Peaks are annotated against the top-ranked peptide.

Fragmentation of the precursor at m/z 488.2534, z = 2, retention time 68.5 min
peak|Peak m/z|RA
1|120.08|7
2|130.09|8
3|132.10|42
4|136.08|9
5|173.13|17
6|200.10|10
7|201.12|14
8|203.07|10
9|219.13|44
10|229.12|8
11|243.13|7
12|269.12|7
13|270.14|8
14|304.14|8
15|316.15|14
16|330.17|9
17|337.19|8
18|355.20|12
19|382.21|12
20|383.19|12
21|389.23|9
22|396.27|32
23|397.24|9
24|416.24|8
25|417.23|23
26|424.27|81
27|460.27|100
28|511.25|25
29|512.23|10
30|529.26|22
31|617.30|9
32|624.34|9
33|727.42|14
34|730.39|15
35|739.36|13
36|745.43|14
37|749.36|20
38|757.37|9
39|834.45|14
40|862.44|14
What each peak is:
132.10  y1 +L
219.13  y2 +S
200.10  b2 +QA
529.26  b5 +SIE
757.37  b7 +ID
201.12  y2-H2O
316.15  y3-H2O
269.12  b3-H2O
382.21  b4-H2O
383.19  b4-NH3
511.25  b5-H2O
512.23  b5-NH3
624.34  b6-H2O
739.36  b7-H2O
330.17  internal SIE
Best match: QASIEIDSL, 0.50; QASLEIDSL, 0.50

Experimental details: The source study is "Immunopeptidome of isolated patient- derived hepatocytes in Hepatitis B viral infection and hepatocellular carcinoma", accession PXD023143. Sample from Homo sapiens. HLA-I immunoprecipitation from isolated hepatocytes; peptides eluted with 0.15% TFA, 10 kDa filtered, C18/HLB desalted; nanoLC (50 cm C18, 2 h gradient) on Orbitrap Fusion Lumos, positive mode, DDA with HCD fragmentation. The sample: extract: HLA-I bound peptides (immunoprecipitation). The spectra come from peptides that were not subjected to protease digestion. The spectra come from Orbitrap Fusion Lumos, and fragmentation was by HCD.